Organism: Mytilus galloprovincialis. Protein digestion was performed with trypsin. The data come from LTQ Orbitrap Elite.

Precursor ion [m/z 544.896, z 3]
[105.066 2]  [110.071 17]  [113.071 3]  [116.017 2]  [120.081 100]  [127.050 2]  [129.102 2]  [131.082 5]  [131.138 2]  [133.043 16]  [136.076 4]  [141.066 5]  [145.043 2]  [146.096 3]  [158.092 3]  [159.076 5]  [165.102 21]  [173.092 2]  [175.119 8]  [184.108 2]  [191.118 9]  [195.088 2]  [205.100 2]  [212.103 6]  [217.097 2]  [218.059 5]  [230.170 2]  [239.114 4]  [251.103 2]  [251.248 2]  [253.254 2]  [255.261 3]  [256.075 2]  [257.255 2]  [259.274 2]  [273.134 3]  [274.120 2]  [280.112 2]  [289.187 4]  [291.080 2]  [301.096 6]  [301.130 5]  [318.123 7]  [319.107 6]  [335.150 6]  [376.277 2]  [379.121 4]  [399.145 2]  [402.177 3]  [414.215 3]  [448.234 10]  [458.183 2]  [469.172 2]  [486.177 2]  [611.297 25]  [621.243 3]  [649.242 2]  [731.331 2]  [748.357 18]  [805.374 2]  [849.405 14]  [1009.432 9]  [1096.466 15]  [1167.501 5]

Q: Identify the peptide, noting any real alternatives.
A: FC[+57.0215]GTASC[+57.0215]THYLC[+57.0215]R
Probability: 0.99

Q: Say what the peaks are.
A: Imm-H = 110.071, Imm-F = 120.081, GT-CO internal = 131.082, Imm-C(cam) = 133.043, Imm-Y = 136.076, GT-H2O internal = 141.066, y1-NH3 = 158.092, GT internal = 159.076, TA internal = 173.092, y1 = 175.119, C[+57.0215]G internal = 218.059, TH internal = 239.114, HY-CO internal = 273.134, LC[+57.0215] internal = 274.120, a2 = 280.112, C[+57.0215]GT-H2O internal = 301.096, HY internal = 301.130, y2-NH3 = 318.123, C[+57.0215]GT internal = 319.107, y2 = 335.150, C[+57.0215]TH internal = 399.145, THY internal = 402.177, HYL internal = 414.215, y3 = 448.234, SC[+57.0215]TH internal = 486.177, y4 = 611.297, y5-NH3 = 731.331, y5 = 748.357, y6 = 849.405, y7 = 1009.432, y8 = 1096.466, y9 = 1167.501

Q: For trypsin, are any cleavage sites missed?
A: It has none.